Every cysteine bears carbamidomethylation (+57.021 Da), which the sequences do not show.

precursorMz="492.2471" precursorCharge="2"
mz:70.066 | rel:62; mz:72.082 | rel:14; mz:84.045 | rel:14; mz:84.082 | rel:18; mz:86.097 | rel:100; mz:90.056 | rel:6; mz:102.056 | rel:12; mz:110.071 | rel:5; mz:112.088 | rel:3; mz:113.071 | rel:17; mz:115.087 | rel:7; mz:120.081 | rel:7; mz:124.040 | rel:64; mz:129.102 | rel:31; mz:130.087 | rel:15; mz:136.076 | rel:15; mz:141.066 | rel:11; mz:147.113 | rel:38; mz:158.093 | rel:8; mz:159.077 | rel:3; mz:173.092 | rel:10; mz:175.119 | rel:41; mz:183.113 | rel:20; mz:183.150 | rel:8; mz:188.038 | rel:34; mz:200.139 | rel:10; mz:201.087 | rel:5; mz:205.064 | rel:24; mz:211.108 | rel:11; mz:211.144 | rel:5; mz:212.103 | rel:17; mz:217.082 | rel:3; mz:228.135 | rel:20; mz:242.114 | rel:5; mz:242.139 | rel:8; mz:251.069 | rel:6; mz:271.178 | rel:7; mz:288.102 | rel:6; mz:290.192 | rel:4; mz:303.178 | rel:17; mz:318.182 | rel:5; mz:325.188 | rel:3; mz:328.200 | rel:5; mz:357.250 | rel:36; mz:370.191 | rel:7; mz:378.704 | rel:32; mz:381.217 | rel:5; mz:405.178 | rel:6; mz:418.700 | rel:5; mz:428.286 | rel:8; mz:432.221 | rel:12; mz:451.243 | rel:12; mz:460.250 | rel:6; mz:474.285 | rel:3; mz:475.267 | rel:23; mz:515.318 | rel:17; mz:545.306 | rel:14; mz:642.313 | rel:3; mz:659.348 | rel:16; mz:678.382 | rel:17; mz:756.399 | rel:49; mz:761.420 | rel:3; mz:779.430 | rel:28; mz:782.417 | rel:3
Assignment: GM(+15.99)TYSAPIK
Confidence in the match: confident
PTMs: oxidation on M2
Elemental formula: C43H70N10O14S
Calculated mass: 982.4794 Da
Intensity explained: 44%
Source protein: DNA-directed RNA polymerase subunit beta (rpoB, Q1D7U3)
Position in protein: 93-101
Species: Myxococcus xanthus
Precursor neutral mass: 982.480 Da
Residues whose order the peaks leave open: G1-M2, P7-I8
Ion assignments: 70.066 [P immonium], 84.082 [K-NH3 immonium], 86.097 [L/I immonium], 129.102 [y1-H2O], 130.087 [y1-NH3], 136.076 [Y immonium], 141.066 [b2-CH4SO], 147.113 [y1], 205.064 [b2], 242.114 [b3-CH4SO], 288.102 [b3-H2O], 357.250 [y3], 381.217 [y7-H2O^2], 405.178 [b4-CH4SO], 428.286 [y4], 460.250 [precursor-CH4SO^2], 515.318 [y5], 678.382 [y6], 761.420 [y7-H2O], 779.430 [y7]

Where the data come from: Organism(s): Myxococcus xanthus DK 1622. The peptides come from proteins digested with trypsin. Acquisition was done on Q Exactive.